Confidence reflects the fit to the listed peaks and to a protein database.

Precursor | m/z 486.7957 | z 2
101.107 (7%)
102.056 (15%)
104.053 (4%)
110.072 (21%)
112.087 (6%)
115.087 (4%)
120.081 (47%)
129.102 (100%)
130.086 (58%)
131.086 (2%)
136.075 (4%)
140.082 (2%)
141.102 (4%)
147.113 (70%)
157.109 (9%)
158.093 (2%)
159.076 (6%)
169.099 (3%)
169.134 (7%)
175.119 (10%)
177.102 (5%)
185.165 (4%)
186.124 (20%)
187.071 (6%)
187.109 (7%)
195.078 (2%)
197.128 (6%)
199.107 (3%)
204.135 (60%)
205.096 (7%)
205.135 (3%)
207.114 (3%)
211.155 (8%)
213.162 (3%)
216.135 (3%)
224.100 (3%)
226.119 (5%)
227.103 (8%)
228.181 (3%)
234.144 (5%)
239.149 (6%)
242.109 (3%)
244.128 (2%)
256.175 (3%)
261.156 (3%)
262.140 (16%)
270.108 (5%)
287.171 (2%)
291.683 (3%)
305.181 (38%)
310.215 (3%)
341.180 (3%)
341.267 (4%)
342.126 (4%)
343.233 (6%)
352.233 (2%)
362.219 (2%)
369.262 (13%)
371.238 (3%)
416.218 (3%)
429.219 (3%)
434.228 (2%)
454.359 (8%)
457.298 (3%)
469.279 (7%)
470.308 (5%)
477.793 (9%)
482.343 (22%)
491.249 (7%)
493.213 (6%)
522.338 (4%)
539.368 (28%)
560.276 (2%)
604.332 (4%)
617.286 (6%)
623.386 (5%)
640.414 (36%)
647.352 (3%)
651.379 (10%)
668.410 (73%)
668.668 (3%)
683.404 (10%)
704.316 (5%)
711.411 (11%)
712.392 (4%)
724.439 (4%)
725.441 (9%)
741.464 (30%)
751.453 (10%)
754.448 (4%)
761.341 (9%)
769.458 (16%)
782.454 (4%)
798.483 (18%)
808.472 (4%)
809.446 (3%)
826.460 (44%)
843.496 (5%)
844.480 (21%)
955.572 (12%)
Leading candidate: RVLLGETGK - 99%
Mods: none; Formula: C42H77N13O13; Precursor mass error: +0.5 ppm; Explained intensity: 62%; Cleavages seen: 7 of 8; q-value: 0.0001; Neutral mass: 971.577 Da
Marked peaks: {"immonium K": 101.107, "immonium E": 102.056, "immonium R-NH3": 112.087, "y1-H2O": 129.102, "y1-NH3": 130.086, "y1": 147.113, "int(TG)": 159.076, "int(VL-CO)": 185.165, "y2-H2O": 186.124, "int(GE)": 187.071, "y2-NH3": 187.109, "y2": 204.135, "int(VL)": 213.162, "a2": 228.181, "b2-NH3": 239.149, "b2": 256.175, "y3-H2O": 287.171, "y3": 305.181, "a3": 341.267, "b3-NH3": 352.233, "b3": 369.262, "y4-H2O": 416.218, "y4": 434.228, "parent-H2O++": 477.793, "b4": 482.343, "y5": 491.249, "b5-NH3": 522.338, "b5": 539.368, "y6": 604.332, "a6": 640.414, "b6-NH3": 651.379, "b6": 668.410, "a7": 741.464, "b7-H2O": 751.453, "b7": 769.458, "y8-H2O": 798.483, "b8-H2O": 808.472, "b8-NH3": 809.446}

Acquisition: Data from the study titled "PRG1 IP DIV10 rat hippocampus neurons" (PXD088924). The sample analysed here came from Rattus norvegicus. Sample conditions: material: primary hippocampal neurons, immunoprecipitate; time: 10 days in vitro. Digestion enzyme: trypsin. For these measurements the instrument was Q Exactive HF-X. Peaks come from MaxQuant's processed lists, in which most multiply charged fragments are given as 1+.